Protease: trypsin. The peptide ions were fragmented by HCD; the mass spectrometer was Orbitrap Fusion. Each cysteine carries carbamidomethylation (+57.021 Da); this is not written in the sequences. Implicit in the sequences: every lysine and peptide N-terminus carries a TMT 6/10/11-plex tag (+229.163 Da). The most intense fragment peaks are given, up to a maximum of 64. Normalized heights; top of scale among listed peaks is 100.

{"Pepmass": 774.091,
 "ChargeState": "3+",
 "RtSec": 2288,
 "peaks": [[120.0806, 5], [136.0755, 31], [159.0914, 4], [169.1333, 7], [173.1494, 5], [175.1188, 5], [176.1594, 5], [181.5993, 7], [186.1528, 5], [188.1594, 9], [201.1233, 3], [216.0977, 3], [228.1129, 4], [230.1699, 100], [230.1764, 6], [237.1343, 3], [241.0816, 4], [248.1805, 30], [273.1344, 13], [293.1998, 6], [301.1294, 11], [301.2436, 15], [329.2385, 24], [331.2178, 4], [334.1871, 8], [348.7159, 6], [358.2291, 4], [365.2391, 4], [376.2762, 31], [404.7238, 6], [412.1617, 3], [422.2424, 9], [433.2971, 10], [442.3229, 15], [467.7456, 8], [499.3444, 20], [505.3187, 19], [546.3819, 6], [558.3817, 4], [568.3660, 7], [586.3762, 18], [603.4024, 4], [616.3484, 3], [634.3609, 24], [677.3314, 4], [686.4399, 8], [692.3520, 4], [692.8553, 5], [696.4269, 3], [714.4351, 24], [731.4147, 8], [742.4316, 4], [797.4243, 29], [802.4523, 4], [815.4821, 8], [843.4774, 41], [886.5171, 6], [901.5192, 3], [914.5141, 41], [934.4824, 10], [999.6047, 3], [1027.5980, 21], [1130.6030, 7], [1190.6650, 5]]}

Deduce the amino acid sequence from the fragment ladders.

Charge 3+ and m/z 774.091 put the neutral mass of the precursor at 2319.251 Da.

y-ion ladder, read starting at the C-terminus, from H2O plus a proton (19.018):
y1 376.2762: +357.2584 = K(+229.16)
y2 505.3187: +129.0425 = E
y3 634.3609: +129.0422 = E
y4 797.4243: +163.0634 = Y
y5 934.4824: +137.0581 = H
y7 1130.6030: +196.1206 = maybe P + V; order not shown
Going from the last y ion to the whole peptide (MH+): 1189.66 = a gap, not read here

b-ion series, N-terminus onward, starting at 1.007 (a proton):
b1 329.2385: +328.2312 = V with the terminal +229.16
b2 442.3229: +113.0844 = L/I
b3 499.3444: +57.0215 = G
b4 586.3762: +87.0318 = S
b5 714.4351: +128.0589 = Q
b6 843.4774: +129.0423 = E
b7 914.5141: +71.0367 = A
b8 1027.5980: +113.0839 = L/I
b9 1190.6650: +163.0670 = Y

These steps get as far as VLGSQEALY(196.1206 Da)HYEEK, leaving the gaps open. L is written for L/I.

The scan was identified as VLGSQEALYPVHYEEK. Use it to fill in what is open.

196.1206 Da is PV, whose residues add up to 196.121.
Its calculated mass is 2319.252 Da, and the precursor gives 2319.251.

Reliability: very strong, 99%
Peak identities: immonium Y 136.08; int SQ 216.10; intact tag 230.17; int VH 237.13; int HY-28 273.13; int HY 301.13; a1 301.24; b1 329.24; int PVH 334.19; y1 376.28; b2 442.32; y5^2 467.75; b3 499.34; y2 505.32; a4 558.38; b4-18 568.37; b4 586.38; y3-18 616.35; y3 634.36; a5 686.44; b5-18 696.43; b5 714.44; y4 797.42; a6 815.48; b6 843.48; a7 886.52; b7 914.51; y5 934.48; a8 999.60; b8 1027.60; y7 1130.60; b9 1190.67